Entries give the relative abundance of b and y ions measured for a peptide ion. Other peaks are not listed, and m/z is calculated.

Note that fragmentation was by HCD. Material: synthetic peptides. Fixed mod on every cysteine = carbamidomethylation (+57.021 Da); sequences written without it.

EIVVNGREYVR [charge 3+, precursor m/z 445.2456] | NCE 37
175.12 = 51 y1+
243.13 = 5 b2+
274.19 = 4 y2+
361.70 = 2 y5++
390.21 = 17 y6++
437.25 = 15 y3+
447.23 = 62 y7++
496.77 = 100 y8++
546.30 = 91 y9++
566.29 = 17 y4+
602.84 = 3 y10++
893.46 = 1 y7+

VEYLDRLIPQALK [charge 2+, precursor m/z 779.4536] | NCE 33
147.11 = 27 y1+
229.12 = 15 b2+
260.20 = 21 y2+
331.23 = 18 y3+
392.18 = 7 b3+
445.24 = 3 b7++
459.29 = 1 y4+
469.81 = 5 y8++
501.78 = 1 b8++
550.31 = 3 b9++
556.35 = 65 y5+
614.34 = 5 b10++
620.29 = 1 b5+
649.86 = 10 b11++
665.40 = 15 y11++
669.43 = 1 y6+
729.92 = 5 y12++
776.39 = 8 b6+
889.48 = 17 b7+
938.61 = 5 y8+
1002.56 = 100 b8+
1053.64 = 3 y9+
1166.73 = 4 y10+
1227.67 = 12 b10+
1298.71 = 26 b11+
1329.79 = 5 y11+
1411.79 = 14 b12+

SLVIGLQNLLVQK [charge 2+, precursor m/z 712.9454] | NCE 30
147.11 = 8 y1+
201.12 = 82 b2+
275.17 = 14 y2+
300.19 = 70 b3+
374.24 = 21 y3+
413.28 = 2 b4+
470.30 = 6 b5+
478.30 = 1 y8++
487.32 = 17 y4+
563.35 = 11 y10++
583.38 = 1 b6+
600.41 = 7 y5+
612.89 = 3 y11++
714.45 = 18 y6+
825.48 = 10 b8+
842.51 = 24 y7+
938.57 = 5 b9+
955.59 = 17 y8+
1012.61 = 100 y9+
1125.70 = 49 y10+
1224.77 = 9 y11+

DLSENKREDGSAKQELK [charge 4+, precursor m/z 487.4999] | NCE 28
147.11 = 3 y1+
229.12 = 6 b2+
260.20 = 7 y2+
430.75 = 4 y8++
488.26 = 7 y9++
501.60 = 2 y13+++
517.30 = 2 y4+
544.25 = 2 b9++
544.62 = 4 y14+++
563.27 = 6 b15+++
573.63 = 100 y15+++
600.96 = 3 b16+++
611.32 = 2 y16+++
651.80 = 2 b12++
715.85 = 1 b13++

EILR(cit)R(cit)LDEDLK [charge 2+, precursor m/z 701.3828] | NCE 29
147.11 = 18 y1+
243.13 = 50 b2+
260.20 = 41 y2+
356.22 = 13 b3+
375.22 = 12 y3+
445.23 = 3 y7++
504.27 = 21 y4+
513.30 = 3 b4+
523.78 = 8 y8++
580.32 = 15 y9++
619.29 = 58 y5+
732.38 = 100 y6+
889.46 = 42 y7+
1046.55 = 10 y8+
1159.63 = 8 y9+

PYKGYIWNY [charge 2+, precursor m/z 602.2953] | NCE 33
182.08 = 89 y1+
261.12 = 43 b2+
296.12 = 74 y2+
361.70 = 11 b6++
389.22 = 47 b3+
446.24 = 21 b4+
454.74 = 16 b7++
482.20 = 12 y3+
511.76 = 17 b8++
609.30 = 52 b5+
722.39 = 100 b6+
908.47 = 41 b7+
943.47 = 16 y7+
1022.51 = 13 b8+
1106.53 = 7 y8+

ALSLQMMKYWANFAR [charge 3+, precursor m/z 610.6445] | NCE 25
175.12 = 1 y1+
185.13 = 21 b2+
246.16 = 1 y2+
272.16 = 8 b3+
382.70 = 2 y6++
385.24 = 1 b4+
393.22 = 3 y3+
464.23 = 1 y7++
507.27 = 11 y4+
513.30 = 2 b5+
528.27 = 5 y8++
578.30 = 20 y5+
593.79 = 8 y9++
626.81 = 1 b10++
644.34 = 1 b6+
659.32 = 18 y10++
723.34 = 27 y11++
764.38 = 9 y6+
775.38 = 1 b7+
779.89 = 15 y12++
823.40 = 100 y13++
879.94 = 3 y14++
903.48 = 1 b8+
927.45 = 9 y7+
1055.54 = 2 y8+
1066.54 = 5 b9+
1186.58 = 2 y9+

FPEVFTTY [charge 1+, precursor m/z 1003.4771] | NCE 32
182.08 = 5 y1+
245.13 = 55 b2+
283.13 = 16 y2+
374.17 = 100 b3+
384.18 = 4 y3+
473.24 = 79 b4+
620.31 = 16 b5+
630.31 = 2 y5+
721.36 = 11 b6+
822.40 = 3 b7+
856.41 = 6 y7+

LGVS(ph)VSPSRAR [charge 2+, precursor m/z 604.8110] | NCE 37
171.11 = 19 b2+
175.12 = 100 y1+
246.16 = 24 y2+
293.67 = 25 y5++
337.19 = 44 y6++
386.72 = 30 y7++
586.34 = 43 y5+
673.37 = 65 y6+
772.44 = 10 y7+

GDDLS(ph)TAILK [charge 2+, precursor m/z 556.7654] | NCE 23
147.11 = 72 y1+
173.06 = 30 b2+
260.20 = 68 y2+
288.08 = 58 b3+
373.28 = 17 y3+
401.17 = 19 b4+
413.23 = 10 y7++
444.32 = 12 y4+
470.74 = 46 y8++
528.25 = 28 y9++
545.37 = 16 y5+
712.36 = 100 y6+
825.45 = 17 y7+
940.48 = 31 y8+